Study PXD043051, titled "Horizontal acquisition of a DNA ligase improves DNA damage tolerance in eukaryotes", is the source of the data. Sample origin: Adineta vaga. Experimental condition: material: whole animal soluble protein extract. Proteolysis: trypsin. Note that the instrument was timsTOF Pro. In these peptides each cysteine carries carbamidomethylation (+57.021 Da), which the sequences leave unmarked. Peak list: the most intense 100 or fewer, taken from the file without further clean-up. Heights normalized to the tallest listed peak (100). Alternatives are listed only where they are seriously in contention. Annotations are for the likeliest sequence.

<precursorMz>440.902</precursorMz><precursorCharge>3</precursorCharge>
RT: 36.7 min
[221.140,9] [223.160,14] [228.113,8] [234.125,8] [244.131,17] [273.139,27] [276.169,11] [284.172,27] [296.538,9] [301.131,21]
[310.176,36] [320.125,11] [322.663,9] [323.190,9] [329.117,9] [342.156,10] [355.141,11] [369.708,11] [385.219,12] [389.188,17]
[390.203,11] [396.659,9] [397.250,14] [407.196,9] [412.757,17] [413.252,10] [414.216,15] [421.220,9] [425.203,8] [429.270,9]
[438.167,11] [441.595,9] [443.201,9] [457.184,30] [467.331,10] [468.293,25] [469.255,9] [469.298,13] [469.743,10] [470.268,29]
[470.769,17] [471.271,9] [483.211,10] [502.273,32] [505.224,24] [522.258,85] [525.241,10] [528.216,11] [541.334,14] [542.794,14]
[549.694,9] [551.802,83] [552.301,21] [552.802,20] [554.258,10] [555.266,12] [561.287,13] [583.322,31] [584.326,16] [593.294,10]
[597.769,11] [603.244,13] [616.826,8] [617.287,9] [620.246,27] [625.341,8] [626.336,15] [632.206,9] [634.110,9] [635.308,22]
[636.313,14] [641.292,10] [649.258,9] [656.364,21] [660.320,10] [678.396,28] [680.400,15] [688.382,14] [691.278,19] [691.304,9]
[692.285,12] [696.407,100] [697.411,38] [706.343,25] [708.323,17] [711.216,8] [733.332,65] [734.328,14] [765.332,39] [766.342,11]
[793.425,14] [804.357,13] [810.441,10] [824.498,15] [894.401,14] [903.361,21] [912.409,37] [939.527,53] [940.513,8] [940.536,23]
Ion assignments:
* 284.17 = y2 +HK
* 397.25 = y3 +I
* 468.29 = y4 +A
* 583.32 = y5 +D
* 696.41 = y6 +I
* 824.50 = y7 +K
* 412.76 = y7^2
* 939.53 = y8 +D
* 470.27 = y8^2
* 551.80 = y9^2 +Y
* 625.34 = y10^2 +F
* 678.40 = y6-H2O
* 542.79 = y9-H2O^2
* 616.83 = y10-NH3^2
* 407.20 = YDK internal
* 469.30 = y4 iso1
* 470.77 = y8^2 iso1
* 471.27 = y8^2 iso2
* 552.30 = y9^2 iso1
* 552.80 = y9^2 iso2
* 584.33 = y5 iso1
* 697.41 = y6 iso1
* 940.54 = y8 iso1
Peptide matches:
#1 AFYDKIDAIHK (99%)
Molecular formula: C62H93N15O17 | Theoretical neutral mass: 1319.6874 Da | Bond coverage: 9 of 10 | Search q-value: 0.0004